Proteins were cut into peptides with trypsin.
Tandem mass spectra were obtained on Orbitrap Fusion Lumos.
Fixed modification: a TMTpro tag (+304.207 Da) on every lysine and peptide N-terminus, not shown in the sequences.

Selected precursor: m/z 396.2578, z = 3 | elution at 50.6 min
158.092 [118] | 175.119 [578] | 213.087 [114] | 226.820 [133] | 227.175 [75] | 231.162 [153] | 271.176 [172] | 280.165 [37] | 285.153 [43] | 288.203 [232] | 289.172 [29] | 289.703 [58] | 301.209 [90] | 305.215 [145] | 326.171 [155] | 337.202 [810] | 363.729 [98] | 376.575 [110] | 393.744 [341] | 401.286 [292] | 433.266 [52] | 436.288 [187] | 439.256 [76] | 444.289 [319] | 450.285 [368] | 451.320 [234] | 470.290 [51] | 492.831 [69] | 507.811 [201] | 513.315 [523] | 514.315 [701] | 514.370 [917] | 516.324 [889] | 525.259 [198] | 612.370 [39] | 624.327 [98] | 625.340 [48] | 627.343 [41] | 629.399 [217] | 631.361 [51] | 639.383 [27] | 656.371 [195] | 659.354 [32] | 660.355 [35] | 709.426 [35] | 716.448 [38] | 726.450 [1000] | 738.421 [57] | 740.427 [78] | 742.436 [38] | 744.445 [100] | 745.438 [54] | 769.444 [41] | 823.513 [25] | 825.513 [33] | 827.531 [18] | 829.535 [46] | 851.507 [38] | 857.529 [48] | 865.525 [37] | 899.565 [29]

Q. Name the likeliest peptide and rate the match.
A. RPDLIIR - 99%

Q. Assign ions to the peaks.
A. 158.092: y1-NH3; 175.119: y1; 213.087: int(PD); 227.175: int(LI); 231.162: b1^2; 271.176: y2-NH3; 288.203: y2; 305.215: cleaved tag; 326.171: int(PDL); 337.202: b3^2; 363.729: y6^2; 393.744: b4^2; 401.286: y3; 439.256: int(PDLI); 450.285: b5^2; 514.370: y4; 612.370: y5-NH3; 629.399: y5; 656.371: b3-NH3; 709.426: y6-NH3; 726.450: y6; 899.565: b5

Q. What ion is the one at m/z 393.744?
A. m/z 393.744, ion b4^2, the first 4 residues (RPDL), charge 2+.

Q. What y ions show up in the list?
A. y1, y2, y3, y4, y5 and y6.

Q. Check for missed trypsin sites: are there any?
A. There are none.

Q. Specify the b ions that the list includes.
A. b1, b3, b4 and b5.